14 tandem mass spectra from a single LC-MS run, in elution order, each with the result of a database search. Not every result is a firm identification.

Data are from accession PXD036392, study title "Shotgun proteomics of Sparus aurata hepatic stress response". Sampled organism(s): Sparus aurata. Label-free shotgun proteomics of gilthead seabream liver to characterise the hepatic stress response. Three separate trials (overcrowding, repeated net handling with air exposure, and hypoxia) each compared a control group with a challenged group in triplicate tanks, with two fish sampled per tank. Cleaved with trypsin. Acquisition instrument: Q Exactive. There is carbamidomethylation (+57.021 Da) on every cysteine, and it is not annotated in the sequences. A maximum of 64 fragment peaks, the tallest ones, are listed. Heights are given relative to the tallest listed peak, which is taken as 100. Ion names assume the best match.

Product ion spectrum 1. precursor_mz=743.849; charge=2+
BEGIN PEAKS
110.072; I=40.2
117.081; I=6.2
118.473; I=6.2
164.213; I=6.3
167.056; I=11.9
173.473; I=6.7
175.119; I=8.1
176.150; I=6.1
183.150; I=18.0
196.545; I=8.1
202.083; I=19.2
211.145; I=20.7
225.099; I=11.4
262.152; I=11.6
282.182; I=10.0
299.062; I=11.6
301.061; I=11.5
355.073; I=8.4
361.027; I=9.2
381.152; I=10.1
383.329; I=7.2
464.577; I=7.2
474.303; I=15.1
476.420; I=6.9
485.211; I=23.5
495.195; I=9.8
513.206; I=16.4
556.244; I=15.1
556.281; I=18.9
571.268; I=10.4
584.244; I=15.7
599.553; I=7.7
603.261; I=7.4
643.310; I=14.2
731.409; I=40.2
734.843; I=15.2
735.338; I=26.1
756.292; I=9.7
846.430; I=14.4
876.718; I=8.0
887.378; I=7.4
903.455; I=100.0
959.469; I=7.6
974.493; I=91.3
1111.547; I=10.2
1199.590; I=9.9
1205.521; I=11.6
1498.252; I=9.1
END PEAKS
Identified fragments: y8 (903.455), y9 (974.493), imm H (110.072), y6 (731.409), precursor-17^2 (735.338), a5 (485.211), b2 (202.083), y10^2 (556.281), b5 (513.206), b6 (584.244), precursor-18^2 (734.843), y4 (474.303), y7 (846.430), y12^2 (643.310), y2 (262.152), internal SH (225.099), y10 (1111.547), internal HAGD (381.152), b5-18 (495.195), b8 (756.292), y1 (175.119)
Best candidate: NSSSHAGDQELVSR
Certainty: 99%
Calculated monoisotopic mass: 1485.6808 Da
Species: Sparus aurata

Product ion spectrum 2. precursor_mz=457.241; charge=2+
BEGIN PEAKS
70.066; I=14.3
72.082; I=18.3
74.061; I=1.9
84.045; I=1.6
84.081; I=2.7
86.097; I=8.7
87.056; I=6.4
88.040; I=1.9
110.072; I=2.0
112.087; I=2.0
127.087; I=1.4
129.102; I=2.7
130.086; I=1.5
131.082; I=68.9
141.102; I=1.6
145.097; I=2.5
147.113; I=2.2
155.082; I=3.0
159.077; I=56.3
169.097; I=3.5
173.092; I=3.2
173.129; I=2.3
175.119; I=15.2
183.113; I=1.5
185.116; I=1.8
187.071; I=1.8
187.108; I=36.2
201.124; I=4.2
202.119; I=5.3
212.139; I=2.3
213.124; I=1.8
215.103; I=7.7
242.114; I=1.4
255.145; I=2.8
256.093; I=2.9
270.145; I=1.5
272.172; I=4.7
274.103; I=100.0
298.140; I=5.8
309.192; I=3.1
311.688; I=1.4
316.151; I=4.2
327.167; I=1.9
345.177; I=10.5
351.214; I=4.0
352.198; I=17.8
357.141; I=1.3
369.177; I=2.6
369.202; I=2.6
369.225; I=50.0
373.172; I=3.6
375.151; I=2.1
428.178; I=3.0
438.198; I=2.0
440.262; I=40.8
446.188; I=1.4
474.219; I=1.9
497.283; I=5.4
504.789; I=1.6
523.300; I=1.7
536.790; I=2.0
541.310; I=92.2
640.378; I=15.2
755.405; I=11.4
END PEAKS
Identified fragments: b3 (274.103), y5 (541.310), a2 (131.082), b2 (159.077), y3 (369.225), y4 (440.262), internal DV-28 (187.108), imm V (72.082), y3-17 (352.198), y1 (175.119), y6 (640.378), imm P (70.066), y7 (755.405), a4 (345.177), internal DV (215.103), internal DVT-18 (298.140), y2 (272.172), internal DVT (316.151), internal VT (201.124), y3-18 (351.214), b4 (373.172), internal AP (169.097), internal TA (173.092), internal TA-18 (155.082), b3-18 (256.093), y2-17 (255.145), y7-18^2 (369.202), internal TA-28 (145.097), internal VT-28 (173.129), imm R-17 (112.087), imm T (74.061), b5 (474.219), imm D (88.040), internal AD (187.071), y5-18 (523.300), internal AP-28 (141.102), internal VT-18 (183.113), internal TAP (270.145), y6-18^2 (311.688)
Best candidate: SADVTAPPR
Certainty: 99%
Calculated monoisotopic mass: 912.4665 Da
Species: Sparus aurata

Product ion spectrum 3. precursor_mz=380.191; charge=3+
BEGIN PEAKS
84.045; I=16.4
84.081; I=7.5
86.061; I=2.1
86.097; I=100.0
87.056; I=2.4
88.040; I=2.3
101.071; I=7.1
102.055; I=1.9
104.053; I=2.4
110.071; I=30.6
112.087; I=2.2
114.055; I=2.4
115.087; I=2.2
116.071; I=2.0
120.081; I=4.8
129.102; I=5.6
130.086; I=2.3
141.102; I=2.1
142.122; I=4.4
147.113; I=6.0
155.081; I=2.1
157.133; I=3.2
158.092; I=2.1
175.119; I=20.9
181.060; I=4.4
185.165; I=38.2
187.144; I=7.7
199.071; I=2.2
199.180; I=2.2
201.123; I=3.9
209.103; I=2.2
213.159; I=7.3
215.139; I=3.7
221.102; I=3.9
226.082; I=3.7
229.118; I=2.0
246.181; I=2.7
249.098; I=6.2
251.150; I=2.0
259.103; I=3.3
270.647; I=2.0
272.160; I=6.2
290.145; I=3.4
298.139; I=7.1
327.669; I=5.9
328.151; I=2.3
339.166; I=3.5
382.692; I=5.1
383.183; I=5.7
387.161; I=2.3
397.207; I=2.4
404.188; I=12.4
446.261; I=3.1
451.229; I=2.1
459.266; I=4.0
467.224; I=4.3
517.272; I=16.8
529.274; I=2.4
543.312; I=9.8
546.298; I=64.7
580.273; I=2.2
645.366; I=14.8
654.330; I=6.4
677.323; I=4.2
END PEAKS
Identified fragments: imm L/I (86.097), imm H (110.071), y1 (175.119), y4 (517.272), imm Q-17 (84.045), y3 (404.188), a1 (101.071), y5 (654.330), y5^2 (327.669), y6-17^2 (383.183), y6-18^2 (382.692), b4-18 (467.224), internal DL-28 (201.123), b2-18 (226.082), b3-18 (339.166), y2 (290.145), imm N (87.056), imm D (88.040), y3-17 (387.161), imm R-17 (112.087), y1-17 (158.092), internal HL (251.150), internal DL (229.118)
Best candidate: QDLQHLNDR
Certainty: 99%
Calculated monoisotopic mass: 1137.5527 Da
Species: Sparus aurata

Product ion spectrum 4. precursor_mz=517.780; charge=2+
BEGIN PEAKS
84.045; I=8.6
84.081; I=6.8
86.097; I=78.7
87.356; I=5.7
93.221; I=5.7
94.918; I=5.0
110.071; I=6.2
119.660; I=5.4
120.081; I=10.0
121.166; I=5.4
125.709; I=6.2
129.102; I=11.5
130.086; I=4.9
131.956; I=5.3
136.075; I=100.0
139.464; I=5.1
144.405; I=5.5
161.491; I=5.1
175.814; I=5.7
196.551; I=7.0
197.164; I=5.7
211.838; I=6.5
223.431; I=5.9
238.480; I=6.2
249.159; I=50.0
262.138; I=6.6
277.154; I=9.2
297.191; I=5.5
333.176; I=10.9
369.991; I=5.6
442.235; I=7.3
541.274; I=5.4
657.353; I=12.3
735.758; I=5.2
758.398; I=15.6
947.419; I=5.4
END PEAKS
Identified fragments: imm Y (136.075), imm L/I (86.097), a2 (249.159), y8 (758.398), y7 (657.353), y1-18 (129.102), y3 (333.176), b2 (277.154), imm K-17 (84.081), y2 (262.138), y1-17 (130.086)
Best candidate: LYTGGPIADK
Certainty: 90%
Calculated monoisotopic mass: 1033.5444 Da
Species: Sparus aurata

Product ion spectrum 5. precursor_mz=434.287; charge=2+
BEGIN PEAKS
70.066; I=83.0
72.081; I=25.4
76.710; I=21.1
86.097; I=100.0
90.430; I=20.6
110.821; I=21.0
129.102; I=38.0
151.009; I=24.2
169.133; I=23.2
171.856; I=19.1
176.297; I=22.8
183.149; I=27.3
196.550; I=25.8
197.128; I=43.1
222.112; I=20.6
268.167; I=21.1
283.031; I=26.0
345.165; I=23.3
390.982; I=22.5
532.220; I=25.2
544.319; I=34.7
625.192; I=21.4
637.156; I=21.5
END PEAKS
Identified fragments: imm L/I (86.097), imm P (70.066), y1-18 (129.102)
Best candidate: KATPLLPK
Certainty: 60%

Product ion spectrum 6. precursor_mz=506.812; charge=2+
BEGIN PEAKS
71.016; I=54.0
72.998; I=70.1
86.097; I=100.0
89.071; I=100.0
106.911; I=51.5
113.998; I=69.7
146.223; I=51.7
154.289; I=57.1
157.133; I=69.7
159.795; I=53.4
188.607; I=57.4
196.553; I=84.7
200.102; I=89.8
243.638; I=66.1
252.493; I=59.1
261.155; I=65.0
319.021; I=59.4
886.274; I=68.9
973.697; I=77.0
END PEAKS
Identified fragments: imm L/I (86.097), b2 (200.102), y2 (261.155)
Best candidate: AQVNILINK
Certainty: 90%
Calculated monoisotopic mass: 1011.6077 Da
Species: Sparus aurata

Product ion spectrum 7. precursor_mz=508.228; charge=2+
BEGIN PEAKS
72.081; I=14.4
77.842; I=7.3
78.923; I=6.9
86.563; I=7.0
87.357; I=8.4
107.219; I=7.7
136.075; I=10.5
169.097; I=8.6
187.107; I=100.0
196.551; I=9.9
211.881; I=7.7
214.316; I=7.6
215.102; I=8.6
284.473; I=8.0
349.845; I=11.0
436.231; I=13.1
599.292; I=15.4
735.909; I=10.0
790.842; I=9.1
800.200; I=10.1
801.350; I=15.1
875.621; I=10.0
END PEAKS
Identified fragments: a2 (187.107), y4 (599.292), y6 (801.350), imm V (72.081), y3 (436.231), imm Y (136.075), b2 (215.102)
Best candidate: DVSDYFNR
Certainty: 90%
Calculated monoisotopic mass: 1014.4407 Da

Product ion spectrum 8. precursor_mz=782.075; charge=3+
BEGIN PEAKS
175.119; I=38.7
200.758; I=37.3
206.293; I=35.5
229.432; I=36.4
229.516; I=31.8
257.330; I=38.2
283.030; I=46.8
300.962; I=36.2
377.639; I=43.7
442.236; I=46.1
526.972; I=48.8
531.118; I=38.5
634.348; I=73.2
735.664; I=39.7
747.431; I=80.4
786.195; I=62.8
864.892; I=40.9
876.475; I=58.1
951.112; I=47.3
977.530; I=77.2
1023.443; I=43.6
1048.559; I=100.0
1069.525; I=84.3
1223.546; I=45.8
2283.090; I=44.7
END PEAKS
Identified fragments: y10 (1048.559), b9 (1069.525), y7 (747.431), y9 (977.530), y6 (634.348), y8 (876.475), y1 (175.119)
Best candidate: IDQLERENAVQATELTSLGTR
Certainty: 90%
Calculated monoisotopic mass: 2343.2030 Da

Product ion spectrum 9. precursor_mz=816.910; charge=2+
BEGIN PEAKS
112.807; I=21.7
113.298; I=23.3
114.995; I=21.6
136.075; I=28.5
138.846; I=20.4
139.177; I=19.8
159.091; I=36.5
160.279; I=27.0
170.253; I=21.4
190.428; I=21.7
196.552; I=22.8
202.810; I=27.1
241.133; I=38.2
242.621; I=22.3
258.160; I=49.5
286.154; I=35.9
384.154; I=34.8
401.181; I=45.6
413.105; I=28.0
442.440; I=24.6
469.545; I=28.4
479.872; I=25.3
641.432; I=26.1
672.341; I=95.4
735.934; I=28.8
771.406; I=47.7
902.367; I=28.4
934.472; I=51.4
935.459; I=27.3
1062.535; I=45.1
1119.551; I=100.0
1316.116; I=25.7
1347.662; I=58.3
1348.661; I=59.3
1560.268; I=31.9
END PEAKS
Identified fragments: y11 (1119.551), y6 (672.341), y13 iso1 (1348.661), y13 (1347.662), y8 (934.472), a2 (258.160), y7 (771.406), b3 (401.181), y10 (1062.535), imm W (159.091), b2 (286.154), imm Y (136.075)
Best candidate: WVDLGGAYVGPTQNR
Certainty: 99%
Calculated monoisotopic mass: 1631.8056 Da
Species: Sparus aurata

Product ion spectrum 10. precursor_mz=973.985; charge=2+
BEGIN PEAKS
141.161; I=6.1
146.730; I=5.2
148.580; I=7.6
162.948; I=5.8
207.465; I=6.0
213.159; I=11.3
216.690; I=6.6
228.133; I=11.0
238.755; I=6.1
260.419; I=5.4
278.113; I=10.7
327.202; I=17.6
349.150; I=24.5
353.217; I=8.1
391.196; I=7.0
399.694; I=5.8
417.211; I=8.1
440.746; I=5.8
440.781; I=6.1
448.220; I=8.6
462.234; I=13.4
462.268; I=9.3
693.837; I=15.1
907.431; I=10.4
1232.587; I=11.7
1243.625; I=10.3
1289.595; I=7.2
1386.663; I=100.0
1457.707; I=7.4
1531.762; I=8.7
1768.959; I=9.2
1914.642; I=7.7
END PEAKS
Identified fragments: y13 (1386.663), internal NYA (349.150), b3 (327.202), y13^2 (693.837), internal LNYA (462.234), y11 (1232.587), b2 (213.159), internal LN (228.133), internal NY (278.113), y8 (907.431), y14 (1457.707), y12 (1289.595), internal LNY (391.196)
Best candidate: VLNYAPGPLDTAMQTEAR
Certainty: 90%
Calculated monoisotopic mass: 1945.9568 Da
Species: Sparus aurata

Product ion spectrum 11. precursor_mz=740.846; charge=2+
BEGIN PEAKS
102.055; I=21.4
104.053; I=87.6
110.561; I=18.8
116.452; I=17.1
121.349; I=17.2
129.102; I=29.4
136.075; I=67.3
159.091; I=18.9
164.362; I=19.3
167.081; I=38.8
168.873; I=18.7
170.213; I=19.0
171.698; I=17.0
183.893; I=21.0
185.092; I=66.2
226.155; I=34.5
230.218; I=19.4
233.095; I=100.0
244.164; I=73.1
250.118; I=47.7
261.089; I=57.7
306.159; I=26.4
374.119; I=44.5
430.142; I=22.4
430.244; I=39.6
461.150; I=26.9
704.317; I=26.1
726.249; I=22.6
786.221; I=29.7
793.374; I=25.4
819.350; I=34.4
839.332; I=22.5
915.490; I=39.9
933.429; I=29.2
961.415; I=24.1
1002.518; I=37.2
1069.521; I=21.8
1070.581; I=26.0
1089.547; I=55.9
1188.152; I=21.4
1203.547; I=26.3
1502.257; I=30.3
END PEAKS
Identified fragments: a2 (233.095), imm M (104.053), y2 (244.164), b2 (261.089), y10 (1089.547), b3-18 (374.119), y8 (915.490), y3 (430.244), y9 (1002.518), y2-18 (226.155), y1-18 (129.102), b4-18 (461.150), a1 (102.055), imm W (159.091)
Best candidate: EMMSSGEVLSWPK
Certainty: 99%
Calculated monoisotopic mass: 1479.6738 Da
Species: Sparus aurata

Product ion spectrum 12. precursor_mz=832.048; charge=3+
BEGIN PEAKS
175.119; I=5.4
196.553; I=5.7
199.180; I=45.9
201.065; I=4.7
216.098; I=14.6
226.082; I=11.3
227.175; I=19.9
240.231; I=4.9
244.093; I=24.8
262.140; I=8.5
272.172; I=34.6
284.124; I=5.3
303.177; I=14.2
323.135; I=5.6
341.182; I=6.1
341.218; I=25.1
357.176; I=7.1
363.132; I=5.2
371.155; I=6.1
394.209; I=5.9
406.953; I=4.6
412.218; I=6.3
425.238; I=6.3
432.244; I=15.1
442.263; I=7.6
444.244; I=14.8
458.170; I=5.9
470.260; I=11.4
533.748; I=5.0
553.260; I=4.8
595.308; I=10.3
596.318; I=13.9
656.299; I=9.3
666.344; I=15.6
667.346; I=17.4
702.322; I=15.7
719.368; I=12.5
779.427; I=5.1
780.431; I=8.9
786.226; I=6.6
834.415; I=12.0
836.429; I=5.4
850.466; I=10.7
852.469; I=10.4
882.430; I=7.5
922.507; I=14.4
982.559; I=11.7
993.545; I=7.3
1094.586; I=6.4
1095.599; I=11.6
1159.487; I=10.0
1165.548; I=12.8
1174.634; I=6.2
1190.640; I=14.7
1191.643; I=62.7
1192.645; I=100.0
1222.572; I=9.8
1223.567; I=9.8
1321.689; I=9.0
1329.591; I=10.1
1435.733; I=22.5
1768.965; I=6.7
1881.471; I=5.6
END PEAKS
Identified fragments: b6 (702.322), y2 (303.177), y10 (1165.548), y6 (719.368), b12 (1329.591), b10 (1159.487), y11 iso1 (1223.567), y11 (1222.572), b12-18^2 (656.299), y7 (882.430), y1 (175.119)
Best candidate: GDREMIPMNDLGPDAYSTLDQR
Certainty: 90%
Calculated monoisotopic mass: 2493.1264 Da
Species: Sparus aurata

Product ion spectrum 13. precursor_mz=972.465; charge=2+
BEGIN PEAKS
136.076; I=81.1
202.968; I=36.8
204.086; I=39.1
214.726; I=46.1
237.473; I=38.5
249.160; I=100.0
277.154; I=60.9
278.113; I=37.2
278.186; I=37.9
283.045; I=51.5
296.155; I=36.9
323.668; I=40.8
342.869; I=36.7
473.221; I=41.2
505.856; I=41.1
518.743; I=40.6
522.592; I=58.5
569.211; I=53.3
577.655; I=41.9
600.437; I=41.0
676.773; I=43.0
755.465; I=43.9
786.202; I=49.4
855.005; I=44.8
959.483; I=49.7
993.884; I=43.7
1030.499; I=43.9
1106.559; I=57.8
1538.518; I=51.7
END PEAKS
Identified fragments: a2 (249.160), imm Y (136.076), b2 (277.154), y10 (1106.559), y9 (959.483)
Best candidate: LYNSCTVFGPDGEMILK
Certainty: 60%

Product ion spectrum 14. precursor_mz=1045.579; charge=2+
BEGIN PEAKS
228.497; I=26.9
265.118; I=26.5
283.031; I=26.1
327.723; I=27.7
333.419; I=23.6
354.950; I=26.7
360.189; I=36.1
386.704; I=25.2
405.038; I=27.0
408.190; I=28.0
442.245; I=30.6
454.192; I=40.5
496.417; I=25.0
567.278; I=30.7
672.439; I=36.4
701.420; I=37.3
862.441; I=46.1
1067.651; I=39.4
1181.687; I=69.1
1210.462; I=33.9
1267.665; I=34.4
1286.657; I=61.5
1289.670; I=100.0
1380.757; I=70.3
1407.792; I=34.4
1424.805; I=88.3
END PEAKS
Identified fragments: b13 (1289.670), y14 (1424.805), y11 (1181.687), y10 (1067.651), y6 (701.420), b3-18 (360.189), y14-17 (1407.792)
Best candidate: LTYSTVSGVNGPLVILDNVK as its M+1 isotope
Certainty: 85%
Calculated monoisotopic mass: 2088.1467 Da